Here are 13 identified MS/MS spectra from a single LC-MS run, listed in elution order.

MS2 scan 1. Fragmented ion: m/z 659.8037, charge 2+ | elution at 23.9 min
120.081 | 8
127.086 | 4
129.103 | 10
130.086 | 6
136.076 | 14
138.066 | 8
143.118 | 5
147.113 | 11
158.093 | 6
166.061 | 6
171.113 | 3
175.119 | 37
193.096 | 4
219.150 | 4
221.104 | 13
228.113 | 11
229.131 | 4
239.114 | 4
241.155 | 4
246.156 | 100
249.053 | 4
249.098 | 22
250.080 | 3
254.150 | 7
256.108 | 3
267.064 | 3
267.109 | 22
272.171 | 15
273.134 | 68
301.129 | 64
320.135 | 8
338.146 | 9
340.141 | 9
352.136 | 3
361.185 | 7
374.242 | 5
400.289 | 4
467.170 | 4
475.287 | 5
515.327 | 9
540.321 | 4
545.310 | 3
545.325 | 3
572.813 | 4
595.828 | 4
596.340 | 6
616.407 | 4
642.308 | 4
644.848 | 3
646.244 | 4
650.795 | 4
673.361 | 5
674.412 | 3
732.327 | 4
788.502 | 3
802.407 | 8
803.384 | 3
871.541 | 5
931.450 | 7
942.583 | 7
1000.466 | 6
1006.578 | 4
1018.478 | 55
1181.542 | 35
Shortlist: {"HYSEEQAIDAR": "very strong, 99%"}
Intensity explained: 59% | Backbone bonds with an ion: 9 of 10
Marked peaks:
* 246.156 = y2
* 273.134 = a2
* 301.129 = b2
* 1018.478 = y9
* 175.119 = y1
* 1181.542 = y10
* 136.076 = imm Y
* 802.407 = y7
* 931.450 = y8
* 361.185 = y3
* 158.093 = y1-NH3
* 1000.466 = y9-H2O
* 673.361 = y6
* 646.244 = b5
* 229.131 = y2-NH3
* 650.795 = precursor-H2O 2+
* 545.310 = y5

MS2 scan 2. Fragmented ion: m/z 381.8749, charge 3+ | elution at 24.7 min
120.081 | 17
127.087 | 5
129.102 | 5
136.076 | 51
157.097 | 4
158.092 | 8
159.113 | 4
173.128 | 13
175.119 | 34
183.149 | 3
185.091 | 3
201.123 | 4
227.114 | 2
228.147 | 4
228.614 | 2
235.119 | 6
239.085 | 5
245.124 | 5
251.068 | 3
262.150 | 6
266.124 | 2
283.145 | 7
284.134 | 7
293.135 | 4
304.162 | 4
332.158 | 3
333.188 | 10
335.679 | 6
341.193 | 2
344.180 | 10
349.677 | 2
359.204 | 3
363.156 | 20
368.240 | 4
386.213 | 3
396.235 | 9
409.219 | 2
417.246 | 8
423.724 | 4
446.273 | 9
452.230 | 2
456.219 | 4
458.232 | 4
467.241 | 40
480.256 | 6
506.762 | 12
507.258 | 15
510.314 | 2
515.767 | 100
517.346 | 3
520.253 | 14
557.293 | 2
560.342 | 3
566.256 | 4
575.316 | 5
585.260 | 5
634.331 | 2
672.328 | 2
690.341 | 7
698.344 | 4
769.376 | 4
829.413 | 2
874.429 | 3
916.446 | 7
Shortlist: {"IPSRDELASR": "very strong, 99%"}
Intensity explained: 55% | Backbone bonds with an ion: 9 of 9
Marked peaks:
* 515.767 = y9 2+
* 467.241 = y8 2+
* 175.119 = y1
* 507.258 = y9-NH3 2+
* 506.762 = y9-H2O 2+
* 333.188 = y3
* 344.180 = y9 3+
* 446.273 = y4
* 158.092 = y1-NH3
* 916.446 = y8-NH3
* 690.341 = y6
* 262.150 = y2
* 575.316 = y5
* 585.260 = internal-PSRDE
* 245.124 = y2-NH3
* 456.219 = internal-PSRD
* 423.724 = y7 2+
* 458.232 = y8-H2O 2+
* 157.097 = internal-PS-CO
* 698.344 = b6
* 185.091 = internal-PS
* 183.149 = a2
* 341.193 = internal-PSR
* 349.677 = b6 2+
* 672.328 = y6-H2O
* 829.413 = y7-NH3

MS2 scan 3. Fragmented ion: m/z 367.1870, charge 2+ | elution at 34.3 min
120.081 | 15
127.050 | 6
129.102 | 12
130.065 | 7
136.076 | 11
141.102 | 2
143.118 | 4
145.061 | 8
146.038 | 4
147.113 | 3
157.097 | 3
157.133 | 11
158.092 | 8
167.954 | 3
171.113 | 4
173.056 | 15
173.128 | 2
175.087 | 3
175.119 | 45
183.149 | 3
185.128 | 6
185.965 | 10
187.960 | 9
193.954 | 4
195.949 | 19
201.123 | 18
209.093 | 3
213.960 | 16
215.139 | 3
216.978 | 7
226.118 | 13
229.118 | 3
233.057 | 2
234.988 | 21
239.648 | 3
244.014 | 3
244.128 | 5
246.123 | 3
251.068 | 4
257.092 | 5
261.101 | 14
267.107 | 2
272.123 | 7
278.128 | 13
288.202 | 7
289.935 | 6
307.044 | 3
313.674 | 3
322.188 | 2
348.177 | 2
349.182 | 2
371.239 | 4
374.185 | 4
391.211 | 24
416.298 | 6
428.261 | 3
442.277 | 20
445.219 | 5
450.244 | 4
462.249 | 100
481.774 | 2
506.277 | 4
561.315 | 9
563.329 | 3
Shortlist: {"DGVALCR": "strong, 90%"}
Marked peaks:
* 462.249 = y4
* 175.119 = y1
* 391.211 = y3
* 173.056 = b2
* 261.101 = y2-NH3
* 278.128 = y2
* 129.102 = internal-GV-CO
* 157.133 = internal-AL-CO
* 561.315 = y5
* 158.092 = y1-NH3
* 145.061 = a2
* 272.123 = b3
* 185.128 = internal-AL
* 244.128 = a3
* 445.219 = y4-NH3
* 143.118 = internal-VA-CO
* 374.185 = y3-NH3
* 171.113 = internal-VA
* 157.097 = internal-GV

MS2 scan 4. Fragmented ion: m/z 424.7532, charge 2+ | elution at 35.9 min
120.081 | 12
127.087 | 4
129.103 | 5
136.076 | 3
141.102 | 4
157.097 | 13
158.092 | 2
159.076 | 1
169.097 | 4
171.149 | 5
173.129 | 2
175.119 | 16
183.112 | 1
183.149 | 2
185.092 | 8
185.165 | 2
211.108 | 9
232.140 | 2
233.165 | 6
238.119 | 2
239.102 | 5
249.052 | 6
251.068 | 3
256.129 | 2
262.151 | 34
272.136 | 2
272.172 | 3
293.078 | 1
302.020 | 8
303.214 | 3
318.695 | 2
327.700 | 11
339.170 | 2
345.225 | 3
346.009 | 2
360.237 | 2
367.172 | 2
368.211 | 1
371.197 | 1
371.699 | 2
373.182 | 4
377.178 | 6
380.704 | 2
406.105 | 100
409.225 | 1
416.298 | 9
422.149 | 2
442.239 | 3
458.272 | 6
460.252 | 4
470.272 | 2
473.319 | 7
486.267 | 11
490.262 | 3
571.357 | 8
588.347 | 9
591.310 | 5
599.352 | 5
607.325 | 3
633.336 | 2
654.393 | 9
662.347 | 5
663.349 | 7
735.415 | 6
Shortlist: {"IFDLGRK": "strong, 90%"}
Intensity explained: 12% | Backbone bonds with an ion: 5 of 6
Marked peaks:
* 120.081 = imm F
* 588.347 = y5
* 473.319 = y4
* 735.415 = y6
* 233.165 = a2
* 129.103 = y1-H2O
* 303.214 = y2
* 360.237 = y3
* 368.211 = y6 2+

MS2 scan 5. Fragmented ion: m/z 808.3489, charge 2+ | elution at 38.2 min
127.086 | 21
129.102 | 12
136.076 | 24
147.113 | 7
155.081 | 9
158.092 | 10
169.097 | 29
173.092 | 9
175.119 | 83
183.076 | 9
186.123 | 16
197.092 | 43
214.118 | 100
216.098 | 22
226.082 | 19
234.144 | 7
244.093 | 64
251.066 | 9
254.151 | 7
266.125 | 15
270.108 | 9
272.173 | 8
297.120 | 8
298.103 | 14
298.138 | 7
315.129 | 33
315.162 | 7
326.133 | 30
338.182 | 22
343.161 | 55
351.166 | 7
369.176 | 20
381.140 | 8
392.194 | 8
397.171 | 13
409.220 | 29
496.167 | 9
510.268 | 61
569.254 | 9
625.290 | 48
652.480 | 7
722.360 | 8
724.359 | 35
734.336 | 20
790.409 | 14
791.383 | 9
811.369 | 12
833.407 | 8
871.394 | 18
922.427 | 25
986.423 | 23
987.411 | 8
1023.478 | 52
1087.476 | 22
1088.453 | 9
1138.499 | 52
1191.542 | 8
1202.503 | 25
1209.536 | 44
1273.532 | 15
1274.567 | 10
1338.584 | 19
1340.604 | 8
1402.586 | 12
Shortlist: {"VNEADTDM(ox)VDTAYR": "very strong, 99%"}
Intensity explained: 76% | Backbone bonds with an ion: 12 of 13
Marked peaks:
* 214.118 = b2
* 175.119 = y1
* 244.093 = internal-NE
* 510.268 = y4
* 343.161 = b3
* 1023.478 = y9-CH4SO
* 1138.499 = y10-CH4SO
* 625.290 = y5
* 1209.536 = y11-CH4SO
* 197.092 = b2-NH3
* 724.359 = y6
* 315.129 = internal-NEA
* 326.133 = b3-NH3
* 409.220 = y3
* 1202.503 = y10
* 922.427 = y8-CH4SO
* 136.076 = imm Y
* 986.423 = y8
* 1087.476 = y9
* 216.098 = internal-NE-CO
* 338.182 = y2
* 1338.584 = y12-CH4SO
* 226.082 = internal-NE-H2O
* 871.394 = y7
* 186.123 = a2
* 1273.532 = y11
* 397.171 = b4-NH3
* 1402.586 = y12
* 158.092 = y1-NH3
* 155.081 = internal-TA-H2O
* 173.092 = internal-TA
* 297.120 = internal-NEA-H2O
* 392.194 = y3-NH3
* 315.162 = a3

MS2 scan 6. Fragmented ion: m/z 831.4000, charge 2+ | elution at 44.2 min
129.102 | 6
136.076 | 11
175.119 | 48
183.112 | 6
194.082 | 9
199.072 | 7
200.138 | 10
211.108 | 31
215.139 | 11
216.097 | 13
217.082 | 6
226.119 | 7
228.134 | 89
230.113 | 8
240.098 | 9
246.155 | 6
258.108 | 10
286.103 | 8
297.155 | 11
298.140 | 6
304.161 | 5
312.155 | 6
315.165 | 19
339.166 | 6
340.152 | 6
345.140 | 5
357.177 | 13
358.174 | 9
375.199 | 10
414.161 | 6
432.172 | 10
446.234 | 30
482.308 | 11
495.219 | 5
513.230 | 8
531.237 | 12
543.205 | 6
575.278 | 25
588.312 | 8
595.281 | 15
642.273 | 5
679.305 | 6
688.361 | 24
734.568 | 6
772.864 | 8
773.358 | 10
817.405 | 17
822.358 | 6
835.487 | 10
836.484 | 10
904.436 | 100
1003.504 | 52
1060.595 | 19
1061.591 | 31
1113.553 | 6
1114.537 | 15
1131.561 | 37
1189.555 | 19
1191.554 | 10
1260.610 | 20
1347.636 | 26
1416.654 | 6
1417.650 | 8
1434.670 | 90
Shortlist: {"VQSSEQVSEIEAAER": "very strong, 99%"}
Intensity explained: 77% | Backbone bonds with an ion: 13 of 14
Marked peaks:
* 904.436 = y8
* 1434.670 = y13
* 228.134 = b2
* 1003.504 = y9
* 175.119 = y1
* 1131.561 = y10
* 211.108 = b2-NH3
* 446.234 = y4
* 1347.636 = y12
* 575.278 = y5
* 688.361 = y6
* 1260.610 = y11
* 315.165 = b3
* 817.405 = y7
* 1114.537 = y10-NH3
* 216.097 = internal-QS
* 357.177 = internal-EQV
* 531.237 = b5
* 297.155 = b3-H2O
* 432.172 = internal-QSSE
* 258.108 = internal-EQ
* 200.138 = a2
* 375.199 = y3
* 773.358 = y14-NH3 2+
* 240.098 = internal-EQ-H2O
* 358.174 = y3-NH3
* 1417.650 = y13-NH3
* 513.230 = b5-H2O
* 772.864 = y14-H2O 2+
* 230.113 = internal-EQ-CO
* 199.072 = internal-SE-H2O
* 217.082 = internal-SE
* 1416.654 = y13-H2O
* 339.166 = internal-EQV-H2O
* 298.140 = b3-NH3
* 1113.553 = y10-H2O
* 642.273 = b6-NH3
* 304.161 = y2
* 345.140 = internal-SEQ

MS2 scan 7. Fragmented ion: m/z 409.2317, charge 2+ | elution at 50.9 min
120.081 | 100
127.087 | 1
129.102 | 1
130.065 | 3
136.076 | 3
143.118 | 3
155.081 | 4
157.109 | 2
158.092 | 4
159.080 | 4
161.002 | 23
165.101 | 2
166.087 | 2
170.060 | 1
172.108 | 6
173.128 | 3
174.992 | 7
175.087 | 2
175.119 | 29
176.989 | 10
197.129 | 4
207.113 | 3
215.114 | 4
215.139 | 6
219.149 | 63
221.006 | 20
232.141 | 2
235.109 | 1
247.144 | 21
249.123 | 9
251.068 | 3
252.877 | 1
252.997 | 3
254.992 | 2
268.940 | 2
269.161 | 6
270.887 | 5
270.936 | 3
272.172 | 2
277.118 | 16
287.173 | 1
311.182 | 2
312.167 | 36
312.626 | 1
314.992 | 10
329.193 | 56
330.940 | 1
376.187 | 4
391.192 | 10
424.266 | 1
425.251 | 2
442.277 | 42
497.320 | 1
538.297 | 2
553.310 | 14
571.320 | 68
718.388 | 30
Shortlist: {"VFEIPGR": "very strong, 99%"}
Intensity explained: 76% | Backbone bonds with an ion: 6 of 6
Marked peaks:
* 120.081 = imm F
* 571.320 = y5
* 219.149 = a2
* 329.193 = y3
* 442.277 = y4
* 312.167 = y3-NH3
* 718.388 = y6
* 175.119 = y1
* 247.144 = b2
* 277.118 = internal-FE
* 553.310 = y5-H2O
* 249.123 = internal-FE-CO
* 158.092 = y1-NH3
* 376.187 = b3
* 155.081 = internal-PG
* 215.114 = y2-NH3
* 311.182 = y3-H2O
* 232.141 = y2
* 425.251 = y4-NH3
* 157.109 = y1-H2O
* 424.266 = y4-H2O
* 127.087 = internal-PG-CO

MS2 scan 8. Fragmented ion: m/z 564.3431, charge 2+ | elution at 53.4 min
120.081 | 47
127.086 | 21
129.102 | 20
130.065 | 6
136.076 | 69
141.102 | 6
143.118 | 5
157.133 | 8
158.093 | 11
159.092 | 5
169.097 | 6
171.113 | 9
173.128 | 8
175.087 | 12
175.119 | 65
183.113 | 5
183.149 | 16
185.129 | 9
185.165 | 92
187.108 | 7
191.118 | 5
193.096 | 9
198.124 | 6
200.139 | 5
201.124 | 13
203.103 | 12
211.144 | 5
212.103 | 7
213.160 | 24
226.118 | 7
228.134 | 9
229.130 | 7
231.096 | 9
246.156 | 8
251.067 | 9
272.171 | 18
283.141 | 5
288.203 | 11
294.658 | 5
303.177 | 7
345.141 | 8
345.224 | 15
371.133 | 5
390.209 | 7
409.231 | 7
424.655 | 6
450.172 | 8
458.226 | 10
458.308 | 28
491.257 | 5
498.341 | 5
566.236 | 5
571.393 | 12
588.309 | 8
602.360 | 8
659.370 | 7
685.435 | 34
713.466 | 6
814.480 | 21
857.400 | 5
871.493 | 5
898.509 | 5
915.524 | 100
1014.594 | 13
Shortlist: {"IVTENIIVAR": "very strong, 99%"}
Intensity explained: 56% | Backbone bonds with an ion: 9 of 9
Marked peaks:
* 915.524 = y8
* 185.165 = a2
* 175.119 = y1
* 685.435 = y6
* 458.308 = y4
* 213.160 = b2
* 814.480 = y7
* 345.224 = y3
* 1014.594 = y9
* 201.124 = internal-VT
* 571.393 = y5
* 203.103 = internal-TE-CO
* 158.093 = y1-NH3
* 458.226 = internal-TENI
* 228.134 = internal-NI
* 231.096 = internal-TE
* 171.113 = internal-VA
* 246.156 = y2
* 345.141 = internal-TEN
* 173.128 = internal-VT-CO
* 229.130 = y2-NH3
* 143.118 = internal-VA-CO
* 183.113 = internal-VT-H2O
* 200.139 = internal-NI-CO

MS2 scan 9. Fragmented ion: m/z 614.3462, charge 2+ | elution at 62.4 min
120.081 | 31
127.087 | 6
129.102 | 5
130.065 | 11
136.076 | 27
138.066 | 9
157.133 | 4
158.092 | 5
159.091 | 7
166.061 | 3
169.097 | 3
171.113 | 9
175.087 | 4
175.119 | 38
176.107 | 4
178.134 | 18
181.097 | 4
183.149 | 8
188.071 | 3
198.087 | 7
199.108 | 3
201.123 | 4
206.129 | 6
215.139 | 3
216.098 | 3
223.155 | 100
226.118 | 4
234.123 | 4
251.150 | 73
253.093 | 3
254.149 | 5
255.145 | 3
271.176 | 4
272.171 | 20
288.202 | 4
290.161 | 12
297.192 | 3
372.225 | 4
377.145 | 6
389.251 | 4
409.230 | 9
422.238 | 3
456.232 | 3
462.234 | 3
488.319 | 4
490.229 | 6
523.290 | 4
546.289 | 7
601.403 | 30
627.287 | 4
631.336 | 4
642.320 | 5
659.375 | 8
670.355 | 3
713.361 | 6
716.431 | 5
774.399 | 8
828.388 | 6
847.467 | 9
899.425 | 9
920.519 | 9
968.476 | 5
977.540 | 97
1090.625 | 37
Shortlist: {"HLGGFDIVTLR": "very strong, 99%"}
Intensity explained: 64% | Backbone bonds with an ion: 9 of 10
Marked peaks:
* 223.155 = a2
* 977.540 = y9
* 251.150 = b2
* 175.119 = y1
* 1090.625 = y10
* 120.081 = imm F
* 601.403 = y5
* 290.161 = b3-H2O
* 920.519 = y8
* 171.113 = internal-LG
* 377.145 = internal-GGFD
* 716.431 = y6
* 158.092 = y1-NH3
* 488.319 = y4
* 288.202 = y2
* 627.287 = b6
* 372.225 = y3-NH3
* 201.123 = internal-VT
* 271.176 = y2-NH3
* 389.251 = y3
* 215.139 = internal-TL

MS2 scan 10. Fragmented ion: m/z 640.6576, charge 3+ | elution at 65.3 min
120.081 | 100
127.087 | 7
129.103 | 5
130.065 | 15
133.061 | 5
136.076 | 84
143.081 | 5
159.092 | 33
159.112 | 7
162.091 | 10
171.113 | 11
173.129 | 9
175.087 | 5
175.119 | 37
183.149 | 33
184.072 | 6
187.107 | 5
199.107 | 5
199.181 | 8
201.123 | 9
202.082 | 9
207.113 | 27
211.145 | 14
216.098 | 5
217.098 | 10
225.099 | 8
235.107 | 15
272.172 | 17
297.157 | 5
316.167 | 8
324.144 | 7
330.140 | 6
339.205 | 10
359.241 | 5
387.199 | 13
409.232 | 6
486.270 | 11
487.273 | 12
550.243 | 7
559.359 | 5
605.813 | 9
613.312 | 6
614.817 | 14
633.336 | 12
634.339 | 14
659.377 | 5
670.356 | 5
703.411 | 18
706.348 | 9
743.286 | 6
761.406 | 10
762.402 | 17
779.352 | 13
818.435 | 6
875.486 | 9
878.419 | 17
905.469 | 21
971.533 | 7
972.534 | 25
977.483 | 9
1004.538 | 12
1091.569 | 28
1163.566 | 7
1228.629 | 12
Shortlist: {"FSVATWHSVSDGSSLLAR": "very strong, 99%"}
Intensity explained: 48% | Backbone bonds with an ion: 10 of 17
Marked peaks:
* 120.081 = imm F
* 175.119 = y1
* 159.092 = imm W
* 1091.569 = y11
* 207.113 = a2
* 905.469 = y9
* 703.411 = y7
* 235.107 = b2
* 614.817 = y12 2+
* 387.199 = b4-H2O
* 1004.538 = y10
* 1228.629 = y12
* 171.113 = internal-VA
* 217.098 = b2-H2O
* 605.813 = y12-H2O 2+
* 173.129 = internal-SL-CO
* 201.123 = internal-SL
* 225.099 = internal-HS
* 316.167 = b3-H2O
* 324.144 = internal-WH
* 159.112 = internal-SV-CO
* 818.435 = y8
* 559.359 = y5
* 359.241 = y3
* 187.107 = internal-SV

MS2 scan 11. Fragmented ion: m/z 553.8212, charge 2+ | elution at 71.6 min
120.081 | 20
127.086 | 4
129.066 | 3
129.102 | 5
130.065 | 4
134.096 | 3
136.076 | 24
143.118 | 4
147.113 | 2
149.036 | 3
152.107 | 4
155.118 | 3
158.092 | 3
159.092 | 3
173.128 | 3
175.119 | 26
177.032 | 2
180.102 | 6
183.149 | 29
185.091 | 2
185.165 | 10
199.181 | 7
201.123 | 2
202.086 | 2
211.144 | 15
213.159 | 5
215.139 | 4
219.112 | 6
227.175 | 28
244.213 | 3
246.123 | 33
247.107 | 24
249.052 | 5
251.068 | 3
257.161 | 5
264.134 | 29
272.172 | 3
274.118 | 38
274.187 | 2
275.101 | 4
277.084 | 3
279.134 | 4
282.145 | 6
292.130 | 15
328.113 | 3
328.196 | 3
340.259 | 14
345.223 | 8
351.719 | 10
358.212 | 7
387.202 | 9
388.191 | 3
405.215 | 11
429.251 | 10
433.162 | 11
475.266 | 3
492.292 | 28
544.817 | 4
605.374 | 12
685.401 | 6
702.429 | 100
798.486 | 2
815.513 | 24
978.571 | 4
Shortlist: {"QYLPIFAVR": "very strong, 99%"}
Intensity explained: 67% | Backbone bonds with an ion: 8 of 8
Marked peaks:
* 702.429 = y6
* 274.118 = b2-H2O
* 183.149 = internal-LP-CO
* 264.134 = a2
* 492.292 = y4
* 175.119 = y1
* 815.513 = y7
* 136.076 = imm Y
* 120.081 = imm F
* 292.130 = b2
* 211.144 = internal-LP
* 605.374 = y5
* 405.215 = b3
* 351.719 = y6 2+
* 429.251 = internal-PIFA
* 387.202 = b3-H2O
* 345.223 = y3
* 358.212 = internal-PIF
* 219.112 = internal-FA
* 685.401 = y6-NH3
* 257.161 = y2-NH3
* 275.101 = b2-NH3
* 978.571 = y8
* 544.817 = precursor-H2O 2+
* 475.266 = y4-NH3
* 158.092 = y1-NH3
* 328.196 = y3-NH3
* 388.191 = b3-NH3
* 274.187 = y2
* 798.486 = y7-NH3

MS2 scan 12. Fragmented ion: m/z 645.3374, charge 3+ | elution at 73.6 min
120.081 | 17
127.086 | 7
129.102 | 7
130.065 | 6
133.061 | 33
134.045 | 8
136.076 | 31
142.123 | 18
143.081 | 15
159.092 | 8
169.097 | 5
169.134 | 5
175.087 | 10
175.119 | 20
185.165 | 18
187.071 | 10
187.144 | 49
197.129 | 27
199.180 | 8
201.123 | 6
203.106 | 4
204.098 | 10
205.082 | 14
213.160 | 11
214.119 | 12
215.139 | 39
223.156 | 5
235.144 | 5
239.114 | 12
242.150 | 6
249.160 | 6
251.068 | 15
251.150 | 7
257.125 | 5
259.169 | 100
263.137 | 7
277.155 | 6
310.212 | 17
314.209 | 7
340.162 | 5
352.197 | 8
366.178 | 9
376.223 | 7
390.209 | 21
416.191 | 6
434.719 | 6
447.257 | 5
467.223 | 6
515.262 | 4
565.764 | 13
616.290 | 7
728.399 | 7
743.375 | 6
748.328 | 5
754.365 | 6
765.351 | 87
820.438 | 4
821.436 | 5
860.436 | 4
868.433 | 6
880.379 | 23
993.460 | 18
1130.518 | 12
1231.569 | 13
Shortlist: {"ITLVYLTHLDPYDTNR": "very strong, 99%"}
Intensity explained: 58% | Backbone bonds with an ion: 9 of 15
Marked peaks:
* 765.351 = y6
* 187.144 = a2
* 215.139 = b2
* 136.076 = imm Y
* 197.129 = b2-H2O
* 880.379 = y7
* 390.209 = y3
* 175.119 = y1
* 993.460 = y8
* 185.165 = internal-LV-CO
* 310.212 = b3-H2O
* 565.764 = y9 2+
* 1231.569 = y10
* 1130.518 = y9
* 239.114 = internal-TH
* 213.160 = internal-LV
* 366.178 = internal-HLD
* 352.197 = internal-LTH
* 314.209 = internal-TLV
* 263.137 = internal-VY
* 376.223 = internal-LVY
* 251.150 = internal-HL
* 616.290 = y10 2+
* 467.223 = internal-THLD
* 249.160 = internal-YL-CO
* 754.365 = y12 2+
* 277.155 = internal-YL
* 748.328 = y6-NH3
* 235.144 = internal-VY-CO
* 223.156 = internal-HL-CO
* 515.262 = internal-YLTH
* 860.436 = y14 2+

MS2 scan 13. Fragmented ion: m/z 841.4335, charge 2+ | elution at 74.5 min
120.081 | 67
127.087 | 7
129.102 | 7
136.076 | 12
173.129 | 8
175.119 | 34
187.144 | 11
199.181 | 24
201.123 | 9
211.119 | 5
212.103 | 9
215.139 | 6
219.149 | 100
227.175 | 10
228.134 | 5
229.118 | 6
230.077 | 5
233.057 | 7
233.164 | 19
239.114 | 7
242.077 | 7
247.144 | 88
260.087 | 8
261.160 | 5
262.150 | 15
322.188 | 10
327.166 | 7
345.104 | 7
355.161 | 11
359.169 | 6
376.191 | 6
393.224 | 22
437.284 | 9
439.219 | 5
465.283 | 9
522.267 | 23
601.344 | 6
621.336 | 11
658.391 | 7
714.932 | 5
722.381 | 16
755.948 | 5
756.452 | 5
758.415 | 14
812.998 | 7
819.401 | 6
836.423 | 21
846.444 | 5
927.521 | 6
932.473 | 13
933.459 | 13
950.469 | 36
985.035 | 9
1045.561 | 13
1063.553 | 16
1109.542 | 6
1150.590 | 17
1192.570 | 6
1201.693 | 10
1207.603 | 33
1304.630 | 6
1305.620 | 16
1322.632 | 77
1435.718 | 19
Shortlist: {"VFIDGSLNNTVEAFR": "very strong, 99%"}
Intensity explained: 67% | Backbone bonds with an ion: 13 of 14
Marked peaks:
* 219.149 = a2
* 247.144 = b2
* 1322.632 = y12
* 120.081 = imm F
* 950.469 = y8
* 175.119 = y1
* 1207.603 = y11
* 522.267 = y4
* 393.224 = y3
* 836.423 = y7
* 233.164 = internal-FI-CO
* 1435.718 = y13
* 1150.590 = y10
* 1063.553 = y9
* 722.381 = y6
* 621.336 = y5
* 322.188 = y2
* 201.123 = internal-SL
* 173.129 = internal-SL-CO
* 260.087 = internal-DGS
* 242.077 = internal-DGS-H2O
* 229.118 = internal-ID
* 1304.630 = y12-H2O
* 819.401 = y7-NH3
* 228.134 = internal-LN
* 261.160 = internal-FI

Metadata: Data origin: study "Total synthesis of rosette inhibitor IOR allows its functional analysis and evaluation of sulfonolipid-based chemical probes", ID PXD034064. The study examines the function and protein binding partners of the bacterial sulfonolipid IOR-1A, an inhibitor of rosette formation in the choanoflagellate Salpingoeca rosetta. Synthetic photoaffinity IOR probes were applied to live cells or lysates of S. rosetta and of the bacteria Algoriphagus machipongonensis and Echinicola pacifica. After UV crosslinking, probe-bound proteins were enriched and identified by chemical proteomics. Photoaffinity probe (7.5 µM) labelling with UV crosslinking, then click chemistry to biotin-TAMRA. Streptavidin enrichment with on-bead trypsin/Lys-C digestion, or in-gel digestion. Nano-LC on a 50 cm C18 column, DDA on Q Exactive Plus/HF. Proteins were proteolysed with trypsin.